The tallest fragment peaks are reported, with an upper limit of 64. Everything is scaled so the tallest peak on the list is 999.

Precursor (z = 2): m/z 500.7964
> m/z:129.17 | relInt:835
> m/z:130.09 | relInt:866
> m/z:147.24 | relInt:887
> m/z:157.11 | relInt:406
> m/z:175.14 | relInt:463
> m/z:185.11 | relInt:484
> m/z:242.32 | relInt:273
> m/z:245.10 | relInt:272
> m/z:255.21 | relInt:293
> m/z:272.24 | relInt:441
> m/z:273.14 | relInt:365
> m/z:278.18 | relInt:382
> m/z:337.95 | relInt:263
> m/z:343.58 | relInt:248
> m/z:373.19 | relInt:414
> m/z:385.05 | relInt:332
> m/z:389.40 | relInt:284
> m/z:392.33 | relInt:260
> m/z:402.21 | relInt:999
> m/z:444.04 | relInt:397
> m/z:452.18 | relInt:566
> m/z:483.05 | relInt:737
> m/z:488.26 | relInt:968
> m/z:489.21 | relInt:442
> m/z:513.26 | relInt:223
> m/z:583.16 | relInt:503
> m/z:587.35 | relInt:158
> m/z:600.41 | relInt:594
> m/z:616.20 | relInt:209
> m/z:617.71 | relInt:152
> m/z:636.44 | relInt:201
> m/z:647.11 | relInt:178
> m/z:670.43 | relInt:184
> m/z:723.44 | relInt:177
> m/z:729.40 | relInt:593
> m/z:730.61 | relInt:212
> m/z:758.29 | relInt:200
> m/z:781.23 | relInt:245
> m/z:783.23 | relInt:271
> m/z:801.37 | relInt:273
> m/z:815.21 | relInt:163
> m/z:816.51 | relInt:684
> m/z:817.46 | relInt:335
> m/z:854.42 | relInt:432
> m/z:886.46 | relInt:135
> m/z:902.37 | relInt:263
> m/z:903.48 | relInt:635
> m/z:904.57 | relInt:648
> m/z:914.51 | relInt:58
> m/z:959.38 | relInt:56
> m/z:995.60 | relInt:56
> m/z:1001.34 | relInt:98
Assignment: PSSLKPIMK
Estimated probability: 99%
Residues the ladder does not order: L4-K5, P6-I7
Fragment annotation:
y1 147.24
y2 278.18
y4 488.26
y4²⁺ 245.10
y6 729.40
y7 816.51
y8 903.48
y8²⁺ 452.18
b2 185.11
b3 272.24
b5 513.26
b7 723.44
b8 854.42
y1-H2O 129.17
y3-H2O 373.19
y8-NH3 886.46
a2 157.11
y7 iso1 817.46

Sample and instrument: The biological source of the sample is Danio rerio. Recorded for this sample: material: extracellular vesicles. Peptides were produced with trypsin as the protease. Data were collected with HCD fragmentation on LTQ Orbitrap. MS2 resolution: low (0.5 m/z tolerance).